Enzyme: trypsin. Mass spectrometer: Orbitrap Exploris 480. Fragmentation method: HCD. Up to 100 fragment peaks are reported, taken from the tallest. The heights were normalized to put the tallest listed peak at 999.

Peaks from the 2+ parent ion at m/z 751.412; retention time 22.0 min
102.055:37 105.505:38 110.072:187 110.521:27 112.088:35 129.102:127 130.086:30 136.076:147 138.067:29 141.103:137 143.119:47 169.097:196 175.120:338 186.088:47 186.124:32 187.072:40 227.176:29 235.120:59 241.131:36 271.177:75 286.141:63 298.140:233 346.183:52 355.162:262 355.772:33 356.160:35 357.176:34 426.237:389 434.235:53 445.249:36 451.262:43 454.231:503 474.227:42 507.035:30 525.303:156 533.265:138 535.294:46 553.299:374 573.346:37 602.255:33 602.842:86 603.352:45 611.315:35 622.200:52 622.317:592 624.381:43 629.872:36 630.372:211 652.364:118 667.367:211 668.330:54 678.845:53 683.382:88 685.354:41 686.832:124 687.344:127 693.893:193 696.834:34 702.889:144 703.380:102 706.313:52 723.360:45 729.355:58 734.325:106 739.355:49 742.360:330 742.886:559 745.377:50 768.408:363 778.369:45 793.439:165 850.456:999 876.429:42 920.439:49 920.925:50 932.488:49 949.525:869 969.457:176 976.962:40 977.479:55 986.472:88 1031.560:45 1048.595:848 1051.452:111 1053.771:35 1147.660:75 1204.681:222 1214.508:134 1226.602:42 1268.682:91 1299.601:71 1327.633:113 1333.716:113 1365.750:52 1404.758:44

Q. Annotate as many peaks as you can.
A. y1 +R = 175.12, y3 +NG = 346.18, y4 +V = 445.25, y5 +K = 573.35, y6 +G = 630.37, y7 +Y = 793.44, y8 +G = 850.46, y9 +V = 949.53, y10 +V = 1048.60, y11 +V = 1147.66, y12 +G = 1204.68, y12²⁺ = 602.84, y13 +E = 1333.72, y13²⁺ = 667.37, y14 +A = 1404.76, y14²⁺ = 702.89, b2 +PA = 169.10, b3 +E = 298.14, b4 +G = 355.16, b5 +V = 454.23, b6 +V = 553.30, b7 +V = 652.36, y9-NH3 = 932.49, y10-NH3 = 1031.56, b6-H2O = 535.29, a2 = 141.10, a5 = 426.24, a6 = 525.30, precursor-NH3²⁺ = 742.89, internal-GK = 186.12, internal-EG = 187.07, internal-EGV = 286.14, internal-AEGV = 357.18, immonium E = 102.06, immonium R-NH3 = 112.09, immonium Y = 136.08

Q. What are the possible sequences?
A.
1. PAEGVVVGYGKVNGR: 99%